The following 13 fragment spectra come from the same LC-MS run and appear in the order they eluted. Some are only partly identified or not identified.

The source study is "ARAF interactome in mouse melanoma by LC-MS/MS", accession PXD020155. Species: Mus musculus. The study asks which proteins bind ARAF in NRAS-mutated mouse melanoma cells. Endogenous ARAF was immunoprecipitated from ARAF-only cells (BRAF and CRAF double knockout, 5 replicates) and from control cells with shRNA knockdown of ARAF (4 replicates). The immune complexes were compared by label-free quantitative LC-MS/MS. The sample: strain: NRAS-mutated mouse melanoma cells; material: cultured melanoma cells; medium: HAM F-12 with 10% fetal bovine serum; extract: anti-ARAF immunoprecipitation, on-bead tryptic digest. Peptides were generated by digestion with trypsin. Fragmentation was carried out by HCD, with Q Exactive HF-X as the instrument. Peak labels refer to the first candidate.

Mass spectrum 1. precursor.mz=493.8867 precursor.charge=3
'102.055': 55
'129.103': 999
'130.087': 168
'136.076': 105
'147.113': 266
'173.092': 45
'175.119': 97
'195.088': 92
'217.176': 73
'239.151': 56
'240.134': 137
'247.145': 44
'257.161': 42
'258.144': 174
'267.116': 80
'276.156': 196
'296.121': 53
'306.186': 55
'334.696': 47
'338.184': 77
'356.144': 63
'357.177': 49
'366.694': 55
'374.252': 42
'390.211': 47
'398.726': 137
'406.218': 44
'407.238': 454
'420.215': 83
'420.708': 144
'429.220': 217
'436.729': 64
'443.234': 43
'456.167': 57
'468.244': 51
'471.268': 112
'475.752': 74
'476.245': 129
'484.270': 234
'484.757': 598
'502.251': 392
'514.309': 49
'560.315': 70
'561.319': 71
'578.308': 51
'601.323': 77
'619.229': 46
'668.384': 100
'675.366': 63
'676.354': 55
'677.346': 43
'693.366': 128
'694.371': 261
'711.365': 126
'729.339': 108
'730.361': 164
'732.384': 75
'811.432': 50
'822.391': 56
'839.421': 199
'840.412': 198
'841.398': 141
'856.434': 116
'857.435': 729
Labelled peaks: 102.055 Imm-E | 129.103 y1-H2O | 130.087 y1-NH3 | 136.076 Imm-Y | 147.113 y1 | 195.088 b2 | 306.186 y6-CH4SO^2 | 334.696 y7-CH4SO^2 | 338.184 y6^2 | 366.694 y7^2 | 374.252 y3 | 456.167 b4 | 514.309 y5-CH4SO | 578.308 y5 | 619.229 b5 | 668.384 y7-CH4SO | 675.366 y6 | 732.384 y7
Peptide candidates: {"GHM(+15.99)NYEGPGM(+15.99)ARK": "fairly confident, 90%"}
Modified residues: oxidation on M3 and oxidation on M10; Precursor error: -0.8 ppm; Matched intensity: 27%; Backbone bonds with an ion: 8 of 12
Likely co-fragmented peptide: KQEVPEEK (2+), giving 257.161 b2 | 276.156 y2 | 502.251 y4 | 601.323 y5 | 711.365 b6 | 730.361 y6 | 840.412 b7

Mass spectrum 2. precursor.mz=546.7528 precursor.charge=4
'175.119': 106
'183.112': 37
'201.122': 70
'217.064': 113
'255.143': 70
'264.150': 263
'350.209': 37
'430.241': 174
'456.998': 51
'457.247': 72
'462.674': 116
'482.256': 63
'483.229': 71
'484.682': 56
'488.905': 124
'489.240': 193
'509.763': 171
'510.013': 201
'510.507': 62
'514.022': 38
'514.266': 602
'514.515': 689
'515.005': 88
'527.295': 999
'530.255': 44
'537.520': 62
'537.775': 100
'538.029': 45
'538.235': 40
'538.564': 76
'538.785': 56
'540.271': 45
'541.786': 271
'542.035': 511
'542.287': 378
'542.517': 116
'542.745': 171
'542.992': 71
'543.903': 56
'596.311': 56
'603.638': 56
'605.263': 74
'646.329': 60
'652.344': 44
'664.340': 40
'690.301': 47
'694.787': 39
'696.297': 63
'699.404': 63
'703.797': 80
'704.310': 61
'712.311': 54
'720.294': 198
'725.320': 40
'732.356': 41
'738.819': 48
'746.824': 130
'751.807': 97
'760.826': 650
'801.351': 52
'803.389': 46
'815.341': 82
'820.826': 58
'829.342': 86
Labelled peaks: 175.119 y1 | 255.143 y2-NH3 | 264.150 y5^2 | 430.241 y4 | 488.905 y16^3 | 489.240 y16^3 13C | 527.295 y5 | 605.263 b5 | 664.340 y6 | 694.787 b15-H2O^2 | 703.797 b15^2 | 720.294 b6 | 751.807 b16-H2O^2 | 760.826 b16^2 | 829.342 b17^2
Peptide candidates: {"EFRGDDGRGGGSGGTNHPSAPR": "fairly confident, 90%"}
Modified residues: none; Precursor error: -1.4 ppm; Matched intensity: 36%; Backbone bonds with an ion: 7 of 21

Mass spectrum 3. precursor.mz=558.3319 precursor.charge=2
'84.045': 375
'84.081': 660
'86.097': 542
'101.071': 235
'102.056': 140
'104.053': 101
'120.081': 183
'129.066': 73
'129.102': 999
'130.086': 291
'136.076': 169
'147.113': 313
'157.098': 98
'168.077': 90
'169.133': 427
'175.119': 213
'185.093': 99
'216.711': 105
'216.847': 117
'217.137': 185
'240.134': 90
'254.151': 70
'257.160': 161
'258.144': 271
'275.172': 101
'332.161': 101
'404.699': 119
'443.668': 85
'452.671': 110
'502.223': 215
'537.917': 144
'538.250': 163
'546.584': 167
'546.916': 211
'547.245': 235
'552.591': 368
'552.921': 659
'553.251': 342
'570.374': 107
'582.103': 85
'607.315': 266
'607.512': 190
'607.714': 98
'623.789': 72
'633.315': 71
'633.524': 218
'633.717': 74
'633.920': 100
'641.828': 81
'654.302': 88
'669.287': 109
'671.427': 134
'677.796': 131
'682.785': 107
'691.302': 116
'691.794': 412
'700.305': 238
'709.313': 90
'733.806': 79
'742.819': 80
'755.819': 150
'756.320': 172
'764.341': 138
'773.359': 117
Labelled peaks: 84.081 Imm-K-NH3 | 86.097 Imm-L/I | 120.081 Imm-F | 129.102 y1-H2O | 130.086 y1-NH3 | 147.113 y1 | 157.098 a2 | 185.093 b2 | 332.161 b3 | 570.374 y5 | 671.427 y6
Peptide candidates: {"SPFITPIGRK": "leaning, 65%"}

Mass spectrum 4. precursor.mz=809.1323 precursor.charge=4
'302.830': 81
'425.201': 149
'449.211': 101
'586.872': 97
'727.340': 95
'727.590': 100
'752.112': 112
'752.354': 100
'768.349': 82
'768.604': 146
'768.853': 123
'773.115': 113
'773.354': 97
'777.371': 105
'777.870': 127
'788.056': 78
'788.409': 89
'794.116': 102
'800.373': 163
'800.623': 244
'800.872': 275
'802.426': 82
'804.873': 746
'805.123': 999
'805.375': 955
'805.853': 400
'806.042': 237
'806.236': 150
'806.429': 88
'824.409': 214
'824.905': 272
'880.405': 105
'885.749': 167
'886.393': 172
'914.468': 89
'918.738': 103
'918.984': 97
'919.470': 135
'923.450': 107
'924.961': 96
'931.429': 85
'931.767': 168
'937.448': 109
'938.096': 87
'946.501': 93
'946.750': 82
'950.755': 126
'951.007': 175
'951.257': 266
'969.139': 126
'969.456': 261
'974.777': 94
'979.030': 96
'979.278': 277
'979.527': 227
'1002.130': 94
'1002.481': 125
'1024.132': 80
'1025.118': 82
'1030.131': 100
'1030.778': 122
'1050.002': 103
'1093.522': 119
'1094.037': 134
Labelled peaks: nothing assigned
Peptide candidates: no confident match

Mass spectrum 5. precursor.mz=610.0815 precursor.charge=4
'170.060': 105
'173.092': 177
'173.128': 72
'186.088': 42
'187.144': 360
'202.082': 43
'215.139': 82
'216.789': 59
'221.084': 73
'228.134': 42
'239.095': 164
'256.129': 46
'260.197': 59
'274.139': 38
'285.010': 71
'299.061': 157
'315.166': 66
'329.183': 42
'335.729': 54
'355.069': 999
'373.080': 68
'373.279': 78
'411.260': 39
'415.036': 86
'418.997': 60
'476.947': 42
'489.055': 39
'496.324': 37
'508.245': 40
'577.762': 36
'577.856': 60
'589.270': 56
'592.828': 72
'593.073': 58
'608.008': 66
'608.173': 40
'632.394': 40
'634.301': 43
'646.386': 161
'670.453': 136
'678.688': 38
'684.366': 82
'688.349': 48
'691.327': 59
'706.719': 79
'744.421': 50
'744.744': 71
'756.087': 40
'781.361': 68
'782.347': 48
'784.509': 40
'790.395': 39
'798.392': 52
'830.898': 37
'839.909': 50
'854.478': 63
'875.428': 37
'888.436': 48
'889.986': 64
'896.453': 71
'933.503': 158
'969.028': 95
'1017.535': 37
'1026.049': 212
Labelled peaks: 173.092 b2 | 187.144 y3^2 | 256.129 b3-H2O | 260.197 y2 | 274.139 b3 | 329.183 int(TIN) | 335.729 y6^2 | 373.279 y3 | 411.260 int(PTVL) | 670.453 y6 | 684.366 y19^3 | 854.478 y15^2 | 875.428 b17-H2O^2 | 889.986 y16^2 | 933.503 y17^2 | 969.028 y18^2 | 1017.535 y19-NH3^2 | 1026.049 y19^2
Peptide candidates: {"TATINASASHSRLDDINPTVLIK": "fairly confident, 90%"}
Modified residues: none; Precursor error: -0.1 ppm; Matched intensity: 32%; Backbone bonds with an ion: 10 of 22

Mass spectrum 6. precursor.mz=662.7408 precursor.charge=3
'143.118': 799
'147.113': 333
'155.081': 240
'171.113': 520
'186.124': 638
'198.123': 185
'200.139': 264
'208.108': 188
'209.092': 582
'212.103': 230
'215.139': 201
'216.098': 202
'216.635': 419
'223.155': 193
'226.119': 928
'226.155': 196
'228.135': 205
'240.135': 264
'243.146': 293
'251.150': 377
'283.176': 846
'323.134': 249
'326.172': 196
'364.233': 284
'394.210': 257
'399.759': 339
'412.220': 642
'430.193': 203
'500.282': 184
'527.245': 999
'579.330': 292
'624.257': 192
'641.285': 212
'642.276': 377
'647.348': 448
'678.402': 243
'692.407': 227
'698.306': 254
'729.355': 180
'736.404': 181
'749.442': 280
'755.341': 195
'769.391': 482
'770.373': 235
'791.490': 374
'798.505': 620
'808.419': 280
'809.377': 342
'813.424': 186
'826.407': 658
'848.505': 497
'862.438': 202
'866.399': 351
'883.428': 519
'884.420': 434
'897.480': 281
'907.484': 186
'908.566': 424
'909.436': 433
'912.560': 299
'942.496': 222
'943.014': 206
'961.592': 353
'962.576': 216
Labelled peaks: 143.118 a2 | 147.113 y1 | 171.113 b2 | 399.759 y7^2 | 749.442 b8 | 798.505 y7 | 848.505 b9 | 908.566 y17^2 | 912.560 y8 | 961.592 b10
Peptide candidates: {"AVASVAHLVILNPEVVVKK": "fairly confident, 90%"}
Modified residues: none; Precursor error: -1.6 ppm; Matched intensity: 20%; Backbone bonds with an ion: 7 of 18

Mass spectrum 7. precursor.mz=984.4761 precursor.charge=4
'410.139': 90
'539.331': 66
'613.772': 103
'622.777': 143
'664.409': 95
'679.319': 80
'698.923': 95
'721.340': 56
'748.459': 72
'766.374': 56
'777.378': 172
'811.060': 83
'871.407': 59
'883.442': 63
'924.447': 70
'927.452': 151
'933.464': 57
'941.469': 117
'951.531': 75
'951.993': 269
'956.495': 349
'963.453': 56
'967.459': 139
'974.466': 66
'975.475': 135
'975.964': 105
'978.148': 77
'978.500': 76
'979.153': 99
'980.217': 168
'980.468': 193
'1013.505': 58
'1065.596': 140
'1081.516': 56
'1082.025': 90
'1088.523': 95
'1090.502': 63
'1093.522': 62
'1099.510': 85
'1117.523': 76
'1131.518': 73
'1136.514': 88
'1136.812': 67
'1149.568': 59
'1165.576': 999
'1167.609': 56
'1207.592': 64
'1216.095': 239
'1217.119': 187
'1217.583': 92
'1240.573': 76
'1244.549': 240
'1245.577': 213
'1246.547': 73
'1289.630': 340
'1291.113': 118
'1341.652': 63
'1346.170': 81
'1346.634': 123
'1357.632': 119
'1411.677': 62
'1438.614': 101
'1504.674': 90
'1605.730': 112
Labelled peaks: 613.772 b12-H2O^2 | 622.777 b12^2 | 679.319 b13^2 | 721.340 y17^3 | 777.378 y19^3 | 811.060 y20^3 | 933.464 b25^3 | 974.466 y8 | 980.217 prec-NH3^4 | 980.468 prec-NH3^4 13C | 1081.516 y17^2 | 1082.025 y17^2 13C | 1165.576 y19^2 | 1207.592 y20-NH3^2 | 1216.095 y20^2 | 1244.549 b12 | 1289.630 y21^2 | 1346.170 y22^2 | 1357.632 b13 | 1504.674 b14 | 1605.730 b15
Peptide candidates: {"NSSPRSPTNSSEIFTPAHEENVRFIYEAWQGVER": "tentative, 60%"}

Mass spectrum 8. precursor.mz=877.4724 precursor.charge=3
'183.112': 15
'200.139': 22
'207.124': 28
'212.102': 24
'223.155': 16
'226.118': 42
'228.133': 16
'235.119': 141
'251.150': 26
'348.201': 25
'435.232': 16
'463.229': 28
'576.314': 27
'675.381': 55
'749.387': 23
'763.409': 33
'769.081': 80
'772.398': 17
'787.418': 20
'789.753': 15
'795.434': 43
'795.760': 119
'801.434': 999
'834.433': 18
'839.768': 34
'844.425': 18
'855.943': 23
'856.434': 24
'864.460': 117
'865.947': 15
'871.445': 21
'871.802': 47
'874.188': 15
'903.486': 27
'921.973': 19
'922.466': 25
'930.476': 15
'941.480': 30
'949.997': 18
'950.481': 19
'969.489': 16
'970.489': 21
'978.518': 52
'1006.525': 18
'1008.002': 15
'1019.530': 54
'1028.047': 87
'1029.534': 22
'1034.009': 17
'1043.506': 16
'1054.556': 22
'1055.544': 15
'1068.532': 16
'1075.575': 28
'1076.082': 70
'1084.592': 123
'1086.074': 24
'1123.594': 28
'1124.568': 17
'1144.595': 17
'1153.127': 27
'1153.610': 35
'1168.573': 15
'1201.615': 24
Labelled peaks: nothing assigned
Peptide candidates: no peptide assigned

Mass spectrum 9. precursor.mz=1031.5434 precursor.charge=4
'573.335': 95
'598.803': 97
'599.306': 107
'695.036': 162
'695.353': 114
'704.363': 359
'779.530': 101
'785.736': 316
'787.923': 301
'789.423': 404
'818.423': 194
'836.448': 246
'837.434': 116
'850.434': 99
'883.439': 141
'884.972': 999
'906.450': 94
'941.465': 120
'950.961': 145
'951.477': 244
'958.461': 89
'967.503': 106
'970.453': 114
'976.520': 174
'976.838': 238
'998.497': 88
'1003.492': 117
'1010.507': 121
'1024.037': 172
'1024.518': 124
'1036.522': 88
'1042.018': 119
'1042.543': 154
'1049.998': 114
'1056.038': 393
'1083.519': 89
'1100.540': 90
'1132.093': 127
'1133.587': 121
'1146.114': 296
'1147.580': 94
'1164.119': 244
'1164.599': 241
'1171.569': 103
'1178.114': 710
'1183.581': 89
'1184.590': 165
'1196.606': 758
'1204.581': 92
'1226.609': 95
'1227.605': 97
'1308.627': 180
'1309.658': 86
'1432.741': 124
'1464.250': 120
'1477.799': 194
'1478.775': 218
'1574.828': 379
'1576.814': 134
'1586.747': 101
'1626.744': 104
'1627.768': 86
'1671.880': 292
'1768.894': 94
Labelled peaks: 573.335 int(PPPPAL) | 598.803 y10^2 | 599.306 y10^2 13C | 704.363 b18^3 | 785.736 b20^3 | 787.923 y14^2 | 789.423 y7 | 836.448 y15^2 | 850.434 b22^3 | 884.972 y16^2 | 950.961 b16^2 | 976.520 b26^3 | 1056.038 b18^2 | 1164.599 y31^3 | 1178.114 b20^2 | 1196.606 y10 | 1226.609 b21^2 | 1464.250 b26^2 | 1477.799 y13 | 1574.828 y14 | 1671.880 y15
Peptide candidates: {"M(+15.99)RQSILEGLSFSRQNHPLPFPPPPALPFYPASVYPR": "fairly confident, 90%"}
Modified residues: oxidation on M1; Precursor error: +3.5 ppm; Matched intensity: 54%; Backbone bonds with an ion: 9 of 35

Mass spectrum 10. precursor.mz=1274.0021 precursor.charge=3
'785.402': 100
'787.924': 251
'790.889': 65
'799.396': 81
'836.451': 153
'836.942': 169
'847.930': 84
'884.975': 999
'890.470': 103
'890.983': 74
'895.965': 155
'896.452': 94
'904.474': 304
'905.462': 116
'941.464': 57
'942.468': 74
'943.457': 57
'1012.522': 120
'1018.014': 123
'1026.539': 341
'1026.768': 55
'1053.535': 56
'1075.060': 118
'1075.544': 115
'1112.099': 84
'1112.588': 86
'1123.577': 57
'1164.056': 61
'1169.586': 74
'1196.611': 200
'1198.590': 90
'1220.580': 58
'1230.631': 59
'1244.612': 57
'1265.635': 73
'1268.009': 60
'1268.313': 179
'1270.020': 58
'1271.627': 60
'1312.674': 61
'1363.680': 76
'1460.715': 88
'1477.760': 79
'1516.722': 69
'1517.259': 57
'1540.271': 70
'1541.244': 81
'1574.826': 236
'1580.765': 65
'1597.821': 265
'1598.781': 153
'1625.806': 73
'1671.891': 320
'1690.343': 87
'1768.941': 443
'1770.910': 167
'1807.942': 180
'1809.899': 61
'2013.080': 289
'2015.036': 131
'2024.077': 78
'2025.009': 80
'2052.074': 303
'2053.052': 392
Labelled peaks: 787.924 y14^2 | 790.889 b14-NH3^2 | 799.396 b14^2 | 836.451 y15^2 | 847.930 b15^2 | 884.975 y16^2 | 895.965 b16-NH3^2 | 904.474 b16^2 | 1018.014 b18-NH3^2 | 1026.539 b18^2 | 1075.060 b19^2 | 1112.099 y20^2 | 1123.577 b20^2 | 1196.611 y10 | 1268.009 prec-H2O^3 | 1268.313 prec-NH3^3 | 1363.680 y12-NH3 | 1477.760 y13 | 1540.271 y27^2 | 1574.826 y14 | 1580.765 b14-NH3 | 1597.821 b14 | 1671.891 y15 | 1768.941 y16 | 1807.942 b16 | 2013.080 y18 | 2024.077 a18 | 2052.074 b18
Peptide candidates: {"QSILEGLSFSRQNHPLPFPPPPALPFYPASVYPR": "fairly confident, 90%"}
Modified residues: none; Precursor error: -2.4 ppm; Matched intensity: 63%; Backbone bonds with an ion: 9 of 33

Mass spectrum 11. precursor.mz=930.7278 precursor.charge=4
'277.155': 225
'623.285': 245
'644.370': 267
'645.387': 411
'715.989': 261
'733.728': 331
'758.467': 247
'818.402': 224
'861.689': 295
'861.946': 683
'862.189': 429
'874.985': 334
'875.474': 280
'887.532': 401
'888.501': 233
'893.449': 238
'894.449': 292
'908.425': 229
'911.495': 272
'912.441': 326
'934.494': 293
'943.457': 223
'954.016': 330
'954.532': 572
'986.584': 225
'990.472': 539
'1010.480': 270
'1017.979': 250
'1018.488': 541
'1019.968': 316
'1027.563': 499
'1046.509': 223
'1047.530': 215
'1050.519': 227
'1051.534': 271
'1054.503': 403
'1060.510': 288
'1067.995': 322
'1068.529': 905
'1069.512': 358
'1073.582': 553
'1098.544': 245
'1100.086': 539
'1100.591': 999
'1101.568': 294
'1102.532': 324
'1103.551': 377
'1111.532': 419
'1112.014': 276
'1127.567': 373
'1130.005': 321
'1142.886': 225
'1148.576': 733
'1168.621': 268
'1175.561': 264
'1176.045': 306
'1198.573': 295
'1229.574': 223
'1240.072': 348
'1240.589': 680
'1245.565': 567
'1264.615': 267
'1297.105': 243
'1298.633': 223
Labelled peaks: 277.155 b2 | 645.387 y5 | 733.728 y19^3 | 758.467 y6 | 861.689 y30^4 | 861.946 y30^4 13C | 874.985 y15-H2O^2 | 875.474 y15-NH3^2 | 887.532 y7 | 934.494 y16^2 | 986.584 y8 | 1100.086 y19^2 | 1100.591 y19^2 13C | 1111.532 b29^3 | 1148.576 y30^3
Peptide candidates: {"YLPELM(+15.99)AEKDSLDPSFTHAMQLLSVEIEKIQK": "tentative, 55%", "YLPELMAEKDSLDPSFTHAM(+15.99)QLLSVEIEKIQK": "doubtful, 5%"}
Too few site-determining ions to place the modification firmly.

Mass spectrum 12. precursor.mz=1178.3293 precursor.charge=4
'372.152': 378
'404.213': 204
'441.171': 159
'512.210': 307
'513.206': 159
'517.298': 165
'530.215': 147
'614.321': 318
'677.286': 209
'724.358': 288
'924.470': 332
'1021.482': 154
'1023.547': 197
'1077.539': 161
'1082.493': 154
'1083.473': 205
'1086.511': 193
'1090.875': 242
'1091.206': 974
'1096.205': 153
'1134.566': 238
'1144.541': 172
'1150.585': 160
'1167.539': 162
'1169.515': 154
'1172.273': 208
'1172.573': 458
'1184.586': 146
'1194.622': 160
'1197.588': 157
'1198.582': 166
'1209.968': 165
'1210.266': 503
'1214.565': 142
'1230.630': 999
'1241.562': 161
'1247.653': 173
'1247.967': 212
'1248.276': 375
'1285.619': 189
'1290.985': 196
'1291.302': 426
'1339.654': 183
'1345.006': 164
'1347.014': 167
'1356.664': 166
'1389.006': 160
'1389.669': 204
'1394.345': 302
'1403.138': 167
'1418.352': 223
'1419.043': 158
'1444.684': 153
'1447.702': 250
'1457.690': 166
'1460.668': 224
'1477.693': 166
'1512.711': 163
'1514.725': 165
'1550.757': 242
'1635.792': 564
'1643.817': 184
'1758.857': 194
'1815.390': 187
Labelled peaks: nothing assigned
Peptide candidates: no confident match

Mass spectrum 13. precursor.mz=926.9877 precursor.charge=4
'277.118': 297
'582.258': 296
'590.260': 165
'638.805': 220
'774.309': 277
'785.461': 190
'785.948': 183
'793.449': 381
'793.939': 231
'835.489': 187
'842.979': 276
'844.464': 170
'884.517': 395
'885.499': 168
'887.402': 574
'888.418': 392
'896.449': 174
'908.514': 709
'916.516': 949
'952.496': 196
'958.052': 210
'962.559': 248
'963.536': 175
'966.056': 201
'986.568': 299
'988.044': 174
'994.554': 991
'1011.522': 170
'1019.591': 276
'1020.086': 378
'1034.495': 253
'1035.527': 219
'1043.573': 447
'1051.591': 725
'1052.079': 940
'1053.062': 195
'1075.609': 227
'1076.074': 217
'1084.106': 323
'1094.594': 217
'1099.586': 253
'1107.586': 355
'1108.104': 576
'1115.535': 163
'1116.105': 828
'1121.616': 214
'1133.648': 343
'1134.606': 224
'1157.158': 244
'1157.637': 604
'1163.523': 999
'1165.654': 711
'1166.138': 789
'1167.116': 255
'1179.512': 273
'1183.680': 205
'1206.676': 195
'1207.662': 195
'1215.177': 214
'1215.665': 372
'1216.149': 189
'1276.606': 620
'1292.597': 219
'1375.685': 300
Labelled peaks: 277.118 int(FE) | 582.258 b10^2 | 638.805 b11^2 | 774.309 b7 | 793.449 y13^2 | 842.979 y14^2 | 884.517 y15-CH4SO^2 | 887.402 b8 | 916.516 y15^2 | 962.559 y17-CH4SO^2 | 966.056 y16^2 | 994.554 y17^2 | 1034.495 b9 | 1051.591 y18^2 | 1084.106 y19-CH4SO^2 | 1107.586 y19-NH3^2 | 1116.105 y19^2 | 1163.523 b10 | 1165.654 y20^2 | 1206.676 y21-NH3^2 | 1215.177 y21^2 | 1276.606 b11 | 1375.685 b12
Peptide candidates: {"GHSVFMDIFELVVENGVFVANPLQERTILM(+15.99)RK": "fairly confident, 90%"}
Modified residues: oxidation on M30; Precursor error: -0.0 ppm; Matched intensity: 47%; Backbone bonds with an ion: 13 of 31